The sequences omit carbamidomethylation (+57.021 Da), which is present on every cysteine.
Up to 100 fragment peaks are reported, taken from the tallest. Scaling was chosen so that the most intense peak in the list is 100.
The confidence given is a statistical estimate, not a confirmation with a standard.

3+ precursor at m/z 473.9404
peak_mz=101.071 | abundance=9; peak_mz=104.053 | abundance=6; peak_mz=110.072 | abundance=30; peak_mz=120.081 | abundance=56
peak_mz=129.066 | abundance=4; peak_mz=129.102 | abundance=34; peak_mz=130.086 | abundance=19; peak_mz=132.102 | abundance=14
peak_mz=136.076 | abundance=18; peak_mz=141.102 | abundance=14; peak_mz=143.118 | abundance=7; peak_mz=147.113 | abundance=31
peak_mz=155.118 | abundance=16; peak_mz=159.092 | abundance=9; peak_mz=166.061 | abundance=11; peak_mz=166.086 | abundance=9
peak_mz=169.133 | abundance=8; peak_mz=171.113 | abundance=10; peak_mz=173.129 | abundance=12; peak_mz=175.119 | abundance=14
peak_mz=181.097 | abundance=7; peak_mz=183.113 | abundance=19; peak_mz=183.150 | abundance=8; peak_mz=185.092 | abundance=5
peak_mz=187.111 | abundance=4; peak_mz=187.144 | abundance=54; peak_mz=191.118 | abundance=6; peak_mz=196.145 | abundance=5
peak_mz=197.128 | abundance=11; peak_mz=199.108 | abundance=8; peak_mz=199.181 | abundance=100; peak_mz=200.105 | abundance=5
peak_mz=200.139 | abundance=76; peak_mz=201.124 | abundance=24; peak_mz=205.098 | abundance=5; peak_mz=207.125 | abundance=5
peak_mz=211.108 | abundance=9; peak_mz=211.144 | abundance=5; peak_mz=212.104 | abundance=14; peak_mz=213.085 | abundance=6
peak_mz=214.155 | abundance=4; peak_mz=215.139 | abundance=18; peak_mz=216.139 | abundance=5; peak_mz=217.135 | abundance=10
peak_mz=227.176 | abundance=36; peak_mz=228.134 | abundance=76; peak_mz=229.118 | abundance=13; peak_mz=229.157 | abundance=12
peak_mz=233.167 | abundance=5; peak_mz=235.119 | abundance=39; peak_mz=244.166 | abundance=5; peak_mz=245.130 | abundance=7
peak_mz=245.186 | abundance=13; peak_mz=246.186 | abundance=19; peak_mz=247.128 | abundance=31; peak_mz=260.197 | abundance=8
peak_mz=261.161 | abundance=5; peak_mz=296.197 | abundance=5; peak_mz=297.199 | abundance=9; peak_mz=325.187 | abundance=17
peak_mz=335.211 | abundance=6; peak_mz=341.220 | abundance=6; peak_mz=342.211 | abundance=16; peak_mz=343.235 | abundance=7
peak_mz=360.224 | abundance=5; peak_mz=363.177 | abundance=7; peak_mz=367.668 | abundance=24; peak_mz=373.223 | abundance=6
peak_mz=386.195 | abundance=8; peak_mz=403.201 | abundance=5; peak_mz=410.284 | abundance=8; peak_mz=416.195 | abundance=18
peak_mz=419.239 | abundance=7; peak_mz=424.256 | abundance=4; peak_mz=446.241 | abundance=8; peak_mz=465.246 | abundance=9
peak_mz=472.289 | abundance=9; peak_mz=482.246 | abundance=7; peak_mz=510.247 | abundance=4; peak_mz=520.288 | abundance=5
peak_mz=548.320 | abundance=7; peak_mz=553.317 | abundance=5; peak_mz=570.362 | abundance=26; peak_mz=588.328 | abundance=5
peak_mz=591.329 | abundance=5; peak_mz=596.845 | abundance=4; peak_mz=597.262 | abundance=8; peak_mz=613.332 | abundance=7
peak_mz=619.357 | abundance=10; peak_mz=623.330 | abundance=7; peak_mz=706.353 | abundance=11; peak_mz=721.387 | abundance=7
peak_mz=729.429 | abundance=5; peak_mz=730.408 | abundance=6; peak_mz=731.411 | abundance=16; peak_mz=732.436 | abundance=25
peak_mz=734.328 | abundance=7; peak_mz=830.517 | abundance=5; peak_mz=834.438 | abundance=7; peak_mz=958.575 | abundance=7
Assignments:
- y1 +K, 147.113
- y5, 570.362
- y7 +FL, 830.517
- y8 +Q, 958.575
- y9^2+ +H, 548.320
- y10^2+ +P, 596.845
- b2 +NI, 228.134
- b3 +P, 325.187
- y1-H2O, 129.102
- y1-NH3, 130.086
- y2-NH3, 229.157
- y10-NH3^2+, 588.328
- b2-NH3, 211.108
- a2, 200.139
- internal-PHQ, 363.177
- internal-PNIV, 424.256
- internal-PHQF, 510.247
- internal-PHQFL, 623.330
- Q immonium, 101.071
- H immonium, 110.072
- F immonium, 120.081
Assignment: NIPHQFLPNIVK, probability 0.99
Mods: none
Calculated monoisotopic mass: 1418.8034 Da
Precursor error: -2.8 ppm
Backbone bonds with an ion: 6 of 11
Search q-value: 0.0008
Precursor neutral mass: 1418.799 Da
Order not shown by the fragments: N1-I2, F6-L7, P8-V11

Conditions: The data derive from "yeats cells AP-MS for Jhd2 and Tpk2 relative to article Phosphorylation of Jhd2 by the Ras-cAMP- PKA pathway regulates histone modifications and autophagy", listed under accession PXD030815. The sample was taken from Saccharomyces cerevisiae. Sample conditions: material: affinity-purified protein complexes from cell lysate; medium: YPD rich medium; time: grown to OD600 1.0; extract: anti-FLAG or IgG bead affinity purification, on-bead trypsin digest. The enzyme used for digestion was trypsin. Mass spectrometer Q Exactive HF, fragmentation HCD.